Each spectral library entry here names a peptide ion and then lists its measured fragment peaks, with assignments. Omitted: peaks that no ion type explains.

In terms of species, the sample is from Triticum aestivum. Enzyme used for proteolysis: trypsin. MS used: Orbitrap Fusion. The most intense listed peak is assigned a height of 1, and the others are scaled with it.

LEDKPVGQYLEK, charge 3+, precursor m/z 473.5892
129.102 <1.00> <y_1-H2O>
130.086 <0.11> <y_1-NH3>
136.075 <0.12> <imm(Y)>
147.112 <0.22> <y_1>
169.133 <0.10> <int. PV-CO>
197.128 <0.09> <int. PV>
215.139 <0.42> <a_2>
243.133 <0.14> <b_2>
244.128 <0.14> <int. DK>
258.144 <0.29> <y_2-H2O>
276.154 <0.11> <y_2>
389.239 <0.08> <y_3>
467.254 <0.17> <y_8²⁺>
531.300 <0.09> <y_9²⁺>
552.305 <0.14> <y_4>
588.813 <0.10> <y_10²⁺>
644.331 <0.25> <y_11-H2O²⁺>
653.336 <0.14> <y_11²⁺>
658.352 <0.09> <int. PVGQYL>
737.382 <0.34> <y_6>
836.450 <0.09> <y_7>
933.502 <0.77> <y_8>
Assignment confidence: 99%

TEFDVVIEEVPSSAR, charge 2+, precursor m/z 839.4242
120.081 <0.25> <imm(F)>
175.119 <0.15> <y_1>
185.092 <0.09> <int. PS>
203.102 <0.32> <a_2>
231.097 <0.67> <b_2>
263.102 <0.20> <int. FD>
362.170 <0.17> <int. FDV>
378.166 <0.08> <b_3>
392.146 <0.11> <int. EFD>
475.179 <0.13> <b_4-H2O>
493.192 <0.35> <b_4>
500.245 <0.13> <y_5-NH3>
517.272 <0.84> <y_5>
564.265 <0.17> <a_5>
574.250 <0.24> <b_5-H2O>
592.260 <0.25> <b_5>
616.340 <0.40> <y_6>
673.318 <0.09> <b_6-H2O>
745.383 <0.39> <y_7>
874.425 <0.77> <y_8>
987.510 <1.00> <y_9>
1086.577 <0.67> <y_10>
1185.643 <0.09> <y_11>
1186.654 <0.09> <y_11 M+1>
Assignment confidence: 99%

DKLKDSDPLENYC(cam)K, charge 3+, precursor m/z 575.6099
129.102 <1.00> <y_1-H2O>
136.075 <0.23> <imm(Y)>
147.112 <0.28> <y_1>
226.118 <0.19> <b_2-H2O>
307.143 <0.31> <y_2>
401.700 <0.22> <b_7²⁺>
450.227 <0.21> <b_8²⁺>
462.217 <0.34> <y_7²⁺>
470.206 <0.17> <y_3>
584.248 <0.23> <y_4>
695.282 <0.16> <y_5-H2O>
713.291 <0.79> <y_5>
784.385 <0.16> <b_7-H2O>
802.393 <0.28> <b_7>
826.373 <0.25> <y_6>
923.429 <0.30> <y_7>
Assignment confidence: 99%

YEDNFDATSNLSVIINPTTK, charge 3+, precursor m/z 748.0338
120.080 <0.34> <imm(F)>
129.102 <0.42> <y_1-H2O>
136.075 <0.59> <imm(Y)>
147.112 <0.17> <y_1>
200.138 <0.14> <int. NL-CO>
201.123 <0.12> <int. LS>
202.082 <0.15> <int. SN>
228.134 <0.15> <int. NL>
248.160 <0.14> <y_2>
265.117 <0.37> <a_2>
293.112 <0.18> <b_2>
334.139 <0.24> <int. FDA>
428.249 <0.16> <y_4-H2O>
446.260 <0.73> <y_4>
560.302 <0.47> <y_5>
673.387 <0.79> <y_6>
784.278 <0.14> <b_6>
786.471 <1.00> <y_7>
838.292 <0.13> <b_7-NH3>
885.540 <0.41> <y_8>
972.571 <0.54> <y_9>
Assignment confidence: 99%

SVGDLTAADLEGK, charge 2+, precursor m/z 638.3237
129.102 <0.61> <y_1-H2O>
147.112 <0.17> <y_1>
159.112 <1.00> <a_2>
187.107 <0.37> <b_2>
187.144 <0.06> <int. LT-CO>
197.128 <0.12> <int. LT-H2O>
204.134 <0.18> <y_2>
215.139 <0.20> <int. LT>
244.128 <0.13> <b_3>
286.139 <0.06> <int. GDL>
446.260 <0.13> <y_4>
632.325 <0.13> <y_6>
703.361 <0.29> <y_7>
804.409 <0.43> <y_8>
917.493 <0.07> <y_9>
1089.535 <0.33> <y_11>
Assignment confidence: 99%